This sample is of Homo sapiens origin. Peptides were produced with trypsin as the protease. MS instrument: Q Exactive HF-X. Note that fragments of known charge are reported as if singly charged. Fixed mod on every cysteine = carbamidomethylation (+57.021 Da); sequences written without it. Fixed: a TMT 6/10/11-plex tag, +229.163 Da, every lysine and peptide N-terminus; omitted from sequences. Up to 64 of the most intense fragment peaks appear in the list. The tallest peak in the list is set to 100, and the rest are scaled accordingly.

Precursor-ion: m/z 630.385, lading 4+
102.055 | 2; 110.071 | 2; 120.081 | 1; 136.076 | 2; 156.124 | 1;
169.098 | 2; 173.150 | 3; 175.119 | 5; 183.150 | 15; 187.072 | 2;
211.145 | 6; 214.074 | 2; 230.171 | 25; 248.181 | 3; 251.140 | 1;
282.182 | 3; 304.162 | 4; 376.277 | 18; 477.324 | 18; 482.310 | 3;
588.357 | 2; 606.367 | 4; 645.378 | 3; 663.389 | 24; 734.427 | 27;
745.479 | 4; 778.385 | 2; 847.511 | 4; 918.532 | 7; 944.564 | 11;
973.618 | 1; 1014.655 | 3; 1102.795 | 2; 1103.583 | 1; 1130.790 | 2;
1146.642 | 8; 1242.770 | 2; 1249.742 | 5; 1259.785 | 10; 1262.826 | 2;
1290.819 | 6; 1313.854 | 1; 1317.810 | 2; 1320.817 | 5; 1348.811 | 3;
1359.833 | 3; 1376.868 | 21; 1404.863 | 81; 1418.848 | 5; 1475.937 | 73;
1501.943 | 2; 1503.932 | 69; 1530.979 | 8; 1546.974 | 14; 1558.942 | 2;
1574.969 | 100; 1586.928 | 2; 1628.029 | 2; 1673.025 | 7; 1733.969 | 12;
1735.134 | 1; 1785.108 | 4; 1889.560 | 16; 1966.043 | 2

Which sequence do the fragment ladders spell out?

The uncharged mass of the precursor at m/z 630.385 (4+) is 2517.511 Da.

y series, C-terminal end first, starting from the mass of water plus a proton (19.018):
y1 376.277: +357.259 = K(+229.16)
y2 477.324: +101.047 = T
y3 606.367: +129.043 = E
y4 663.389: +57.022 = G
y5 734.427: +71.038 = A
y6 847.511: +113.084 = L/I
y7 944.564: +97.053 = P
Gap between the last y ion and the whole peptide (MH+): 1573.95 = residues not identified by this step

b ladder, read from the N-terminal end, beginning with a proton (1.007):
b(n) 1130.790: +1129.783 = residues not identified by this step
b(n) 1290.819: +160.029 = C(+57.02)
b(n) 1404.863: +114.044 = N
b(n) 1503.932: +99.069 = V
b(n) 1574.969: +71.037 = A
b(n) 1785.108: +210.139 = possibly L/I + P (order not shown)

These steps get as far as [gap 1129.783]CNVAPLAGETK, leaving the gaps open. Any L could be I.

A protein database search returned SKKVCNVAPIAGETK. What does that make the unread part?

- (tmt)-SK(tmt)K(tmt)V: calculated 1129.779, observed 1129.783
Calculated mass 2517.512 Da; observed 2517.511 Da.

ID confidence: very strong, 99%
Matched peaks: y1 at 376.277; y2 at 477.324; y3 at 606.367; y4 at 663.389; y5 at 734.427; y6 at 847.511; y7 at 944.564; b4 at 1130.790; b5 at 1290.819; b6 at 1404.863; b7 at 1503.932; b8 at 1574.969; b10 at 1785.108; y3-H2O at 588.357; y4-H2O at 645.378; a4 at 1102.795; a5 at 1262.826; a6 at 1376.868; a7 at 1475.937; a8 at 1546.974; internal AP at 169.098; internal PI-CO at 183.150; internal GE at 187.072; internal PI at 211.145; internal API at 282.182; immonium E at 102.055; cleaved tag at 230.171